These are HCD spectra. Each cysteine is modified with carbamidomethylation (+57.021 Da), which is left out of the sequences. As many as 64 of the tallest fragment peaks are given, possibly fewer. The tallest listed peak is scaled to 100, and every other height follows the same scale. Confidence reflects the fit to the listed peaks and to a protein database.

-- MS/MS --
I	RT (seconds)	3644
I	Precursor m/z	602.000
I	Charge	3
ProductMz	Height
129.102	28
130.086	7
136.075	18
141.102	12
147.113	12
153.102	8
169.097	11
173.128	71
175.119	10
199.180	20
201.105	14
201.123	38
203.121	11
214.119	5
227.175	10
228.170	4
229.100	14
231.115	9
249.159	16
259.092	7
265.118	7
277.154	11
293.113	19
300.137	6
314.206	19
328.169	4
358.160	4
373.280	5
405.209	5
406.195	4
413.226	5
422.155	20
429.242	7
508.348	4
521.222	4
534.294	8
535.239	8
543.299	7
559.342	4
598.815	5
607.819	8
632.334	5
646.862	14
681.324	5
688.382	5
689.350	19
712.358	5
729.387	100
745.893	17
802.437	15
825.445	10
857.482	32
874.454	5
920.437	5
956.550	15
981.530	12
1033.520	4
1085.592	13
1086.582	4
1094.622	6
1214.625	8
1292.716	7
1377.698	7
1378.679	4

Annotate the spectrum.
136.075 imm(Y), 173.128 a2, 175.119 y1, 199.180 internal LI-CO, 201.123 b2, 227.175 internal LI, 228.170 internal VK, 249.159 internal LY-CO, 259.092 internal EE, 265.118 internal YE-CO, 277.154 internal LY, 293.113 internal YE, 314.206 b3, 358.160 internal EEV, 405.209 y3, 406.195 internal LYE, 422.155 internal YEE, 429.242 y7++, 521.222 internal YEEV, 534.294 y9-H2O++, 535.239 internal LYEE, 543.299 y9++, 598.815 y10-H2O++, 607.819 y10++, 632.334 y5, 689.350 y11++, 712.358 y6-NH3, 729.387 y6, 745.893 y12++, 802.437 y13++, 857.482 y7, 956.550 y8, 1085.592 y9, 1214.625 y10, 1377.698 y11

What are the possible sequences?
SLILYEEVKPNLTER - firm

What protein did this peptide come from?
Ubiquitin carboxyl-terminal hydrolase 7 (USP7, Q93009), residues 731 to 745.

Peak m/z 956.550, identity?
Identity of m/z 956.550: y8 - the last 8 residues (VKPNLTER), charge 1+.

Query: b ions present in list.
b2 and b3.